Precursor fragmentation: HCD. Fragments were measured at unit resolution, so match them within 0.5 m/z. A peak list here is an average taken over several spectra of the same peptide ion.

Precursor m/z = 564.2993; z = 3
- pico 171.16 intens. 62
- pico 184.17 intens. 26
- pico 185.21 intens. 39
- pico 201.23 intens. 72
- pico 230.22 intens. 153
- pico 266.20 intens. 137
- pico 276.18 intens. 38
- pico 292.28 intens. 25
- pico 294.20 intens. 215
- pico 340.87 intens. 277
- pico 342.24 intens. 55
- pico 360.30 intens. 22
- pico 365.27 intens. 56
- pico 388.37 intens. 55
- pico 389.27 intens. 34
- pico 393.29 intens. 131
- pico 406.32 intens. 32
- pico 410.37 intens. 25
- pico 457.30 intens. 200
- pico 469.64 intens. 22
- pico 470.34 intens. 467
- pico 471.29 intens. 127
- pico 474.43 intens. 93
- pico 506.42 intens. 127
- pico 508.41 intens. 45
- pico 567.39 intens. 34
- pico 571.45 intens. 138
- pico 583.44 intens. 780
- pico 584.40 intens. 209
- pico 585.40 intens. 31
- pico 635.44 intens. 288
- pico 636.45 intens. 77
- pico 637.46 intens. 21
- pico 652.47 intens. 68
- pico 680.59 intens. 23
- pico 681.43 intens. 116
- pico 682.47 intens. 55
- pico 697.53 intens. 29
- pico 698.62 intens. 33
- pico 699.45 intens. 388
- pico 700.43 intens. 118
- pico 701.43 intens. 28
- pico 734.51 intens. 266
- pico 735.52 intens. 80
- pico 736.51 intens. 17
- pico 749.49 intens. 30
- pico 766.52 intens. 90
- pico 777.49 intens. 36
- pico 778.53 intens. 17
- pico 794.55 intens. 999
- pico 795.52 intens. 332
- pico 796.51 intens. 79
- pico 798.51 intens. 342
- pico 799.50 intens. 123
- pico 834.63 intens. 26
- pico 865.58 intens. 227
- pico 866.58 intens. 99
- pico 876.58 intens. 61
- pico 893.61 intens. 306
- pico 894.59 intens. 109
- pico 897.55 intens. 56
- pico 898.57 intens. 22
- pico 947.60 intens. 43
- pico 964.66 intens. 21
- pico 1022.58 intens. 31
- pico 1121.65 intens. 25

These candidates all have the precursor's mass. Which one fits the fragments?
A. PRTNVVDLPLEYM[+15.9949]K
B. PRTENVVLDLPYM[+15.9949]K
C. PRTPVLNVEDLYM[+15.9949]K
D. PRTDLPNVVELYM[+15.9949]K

Answer D: PRTDLPNVVELYM[+15.9949]K. Matches (b and y ions) = 5 for A, 5 for B, 7 for C and 14 for D.

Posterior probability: 99%
Fragment matches:
b5++: 292.28
y2: 294.20
b6++: 340.87
y3: 457.30
b4: 470.34
b4 iso1: 471.29
y8++: 506.42
b5: 583.44
b5 iso1: 584.40
a6: 652.47
b6: 680.59
y5-H2O: 681.43
y5: 699.45
y5 iso1: 700.43
a7: 766.52
b7-NH3: 777.49
b7-NH3 iso1: 778.53
b7: 794.55
b7 iso1: 795.52
y6: 798.51
y6 iso1: 799.50
b8-NH3: 876.58
b8: 893.61
b8 iso1: 894.59
y7: 897.55
y7 iso1: 898.57
b10: 1121.65